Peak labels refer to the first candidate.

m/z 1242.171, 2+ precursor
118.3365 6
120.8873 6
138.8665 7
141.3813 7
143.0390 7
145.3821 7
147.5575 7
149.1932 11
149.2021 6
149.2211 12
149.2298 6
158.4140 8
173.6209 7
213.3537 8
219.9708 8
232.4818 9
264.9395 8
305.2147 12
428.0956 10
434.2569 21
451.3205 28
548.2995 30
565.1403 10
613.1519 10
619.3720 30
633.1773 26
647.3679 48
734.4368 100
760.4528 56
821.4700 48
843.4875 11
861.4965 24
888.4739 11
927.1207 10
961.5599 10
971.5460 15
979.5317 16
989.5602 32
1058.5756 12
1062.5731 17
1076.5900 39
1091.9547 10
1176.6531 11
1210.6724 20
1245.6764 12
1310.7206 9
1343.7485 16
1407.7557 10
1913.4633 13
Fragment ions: y1 +K(+304.21) 451.32, y4 +PGE 734.44, y5 +S 821.47, y7 +SA 979.53, y11 1407.76, b1 +(+304.21)-E 434.26, b2 +N 548.30, b3 +V 647.37, b4 +L 760.45, b5 +T 861.50, b6 +Q 989.56, b7 +S 1076.59, y8-CH4SO 1062.57, y11-CH4SO 1343.75, b5-H2O 843.49, b6-H2O 971.55, b7-H2O 1058.58, a3 619.37, a6 961.56, tag ion 305.21
Peptide call: (+304.21)-ENVLTQSPAIM(+15.99)SASPGEK(+304.21)
Confidence in the match: firm
PTMs: a TMTpro tag on the N-terminus, oxidation on M11 and a TMTpro tag on K18 | Chemical formula: C94[13C]14H181N23[15N]4O36S | Intensity explained: 67% | Cleavages seen: 11 of 17 | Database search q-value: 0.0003 | Measured neutral mass: 2482.327 Da | Residues whose order the peaks leave open: P8-M11, S12-A13, P15-E17

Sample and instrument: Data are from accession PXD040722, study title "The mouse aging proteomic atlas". Sample: Mus musculus. Conditions of this sample: strain: C57BL/6J; genotype: wild type; mixed in run: ages 6, 15, 24 and 30 months. Protease used: trypsin. Measured on Orbitrap Fusion Lumos.